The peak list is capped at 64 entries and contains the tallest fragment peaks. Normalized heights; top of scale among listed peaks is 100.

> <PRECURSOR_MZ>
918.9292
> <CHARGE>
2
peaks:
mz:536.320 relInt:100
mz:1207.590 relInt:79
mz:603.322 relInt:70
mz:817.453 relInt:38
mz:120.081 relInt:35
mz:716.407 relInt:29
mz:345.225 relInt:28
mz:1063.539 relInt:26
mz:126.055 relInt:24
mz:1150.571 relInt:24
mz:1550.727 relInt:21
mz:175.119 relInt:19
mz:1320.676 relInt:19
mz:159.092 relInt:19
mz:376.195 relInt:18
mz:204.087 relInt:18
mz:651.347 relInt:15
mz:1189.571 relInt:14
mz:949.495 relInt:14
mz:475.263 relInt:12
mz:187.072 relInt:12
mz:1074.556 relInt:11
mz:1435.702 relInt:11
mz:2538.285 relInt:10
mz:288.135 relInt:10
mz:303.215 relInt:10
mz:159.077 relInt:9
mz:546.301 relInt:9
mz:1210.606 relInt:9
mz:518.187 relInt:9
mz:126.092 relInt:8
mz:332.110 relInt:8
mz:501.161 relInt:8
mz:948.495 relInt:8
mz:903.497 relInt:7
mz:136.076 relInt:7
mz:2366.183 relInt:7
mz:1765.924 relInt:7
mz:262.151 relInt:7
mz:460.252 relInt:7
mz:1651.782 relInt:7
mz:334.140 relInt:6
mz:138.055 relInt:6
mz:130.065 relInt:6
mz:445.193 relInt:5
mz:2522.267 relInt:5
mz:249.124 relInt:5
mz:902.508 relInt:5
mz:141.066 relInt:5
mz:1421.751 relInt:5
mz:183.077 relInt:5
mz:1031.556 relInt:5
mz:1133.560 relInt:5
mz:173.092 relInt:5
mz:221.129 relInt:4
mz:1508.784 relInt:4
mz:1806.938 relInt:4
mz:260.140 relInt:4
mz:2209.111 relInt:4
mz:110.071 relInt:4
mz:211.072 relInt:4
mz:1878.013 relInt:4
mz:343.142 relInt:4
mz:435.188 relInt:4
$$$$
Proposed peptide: WTNDLGSN[+0.9840]MTIGAVNSR
Estimated confidence: 98%
Mods: deamidation on N8 | Molecular formula: C76H121N23O28S | Theoretical neutral mass: 1835.8472 Da | Share of listed intensity explained: 29% | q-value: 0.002 | Neutral mass: 1835.844 Da
Identified fragments: 603.322 y6, 817.453 y8, 716.407 y7, 175.119 y1, 159.092 imm. W, 376.195 y3, 1189.571 y12-H2O, 475.263 y4, 1435.702 y14, 288.135 b2, 546.301 y5, 948.495 y9, 262.151 y2, 260.140 a2

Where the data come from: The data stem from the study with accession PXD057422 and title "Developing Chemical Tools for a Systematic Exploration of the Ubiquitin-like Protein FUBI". Sampled organism(s): Homo sapiens. Peptides were generated by digestion with trypsin. The instrument used was Orbitrap Exploris 480. Charge deconvolution was applied to those fragments whose charge was readable.